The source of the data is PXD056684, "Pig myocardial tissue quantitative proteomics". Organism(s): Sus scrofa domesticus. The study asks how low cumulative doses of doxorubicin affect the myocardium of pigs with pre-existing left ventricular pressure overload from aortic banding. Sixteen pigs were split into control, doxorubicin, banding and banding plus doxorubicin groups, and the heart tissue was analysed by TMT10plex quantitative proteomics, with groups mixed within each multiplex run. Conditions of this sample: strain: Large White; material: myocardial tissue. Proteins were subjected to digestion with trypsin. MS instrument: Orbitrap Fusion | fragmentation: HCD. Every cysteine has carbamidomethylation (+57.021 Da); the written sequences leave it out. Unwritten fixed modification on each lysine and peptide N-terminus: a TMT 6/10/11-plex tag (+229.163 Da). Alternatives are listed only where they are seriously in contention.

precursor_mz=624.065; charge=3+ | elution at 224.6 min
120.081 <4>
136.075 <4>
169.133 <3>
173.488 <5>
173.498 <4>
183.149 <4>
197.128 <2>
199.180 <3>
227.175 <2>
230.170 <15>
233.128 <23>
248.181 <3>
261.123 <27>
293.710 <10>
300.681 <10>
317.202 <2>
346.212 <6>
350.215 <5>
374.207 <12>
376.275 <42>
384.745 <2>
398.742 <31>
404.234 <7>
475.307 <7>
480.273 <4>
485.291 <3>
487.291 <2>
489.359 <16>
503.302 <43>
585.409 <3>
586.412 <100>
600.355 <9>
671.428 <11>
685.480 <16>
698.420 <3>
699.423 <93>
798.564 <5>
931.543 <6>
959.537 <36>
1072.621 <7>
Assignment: SSVPVPYIIVPLK
Confidence: very strong
Modified residues: only the fixed ones | Molecular formula: C85[13C]8H154N16[15N]2O21 | Calculated monoisotopic mass: 1869.1745 Da | Intensity explained: 85% | Precursor neutral mass: 1869.173 Da
Assignments:
immonium Y	136.08
int. VP-CO	169.13
int. VP	197.13
int. II-CO	199.18
int. II	227.18
whole tag	230.17
int. PY-CO	233.13
int. PY	261.12
y3++	293.71
b1	317.20
int. PYI	374.21
y1	376.28
b2	404.23
a3	475.31
b3-H2O	485.29
int. PYII	487.29
y2	489.36
b3	503.30
y3	586.41
b4	600.36
a5	671.43
y4	685.48
b5	699.42
y5	798.56
a7	931.54
b7	959.54
b8	1072.62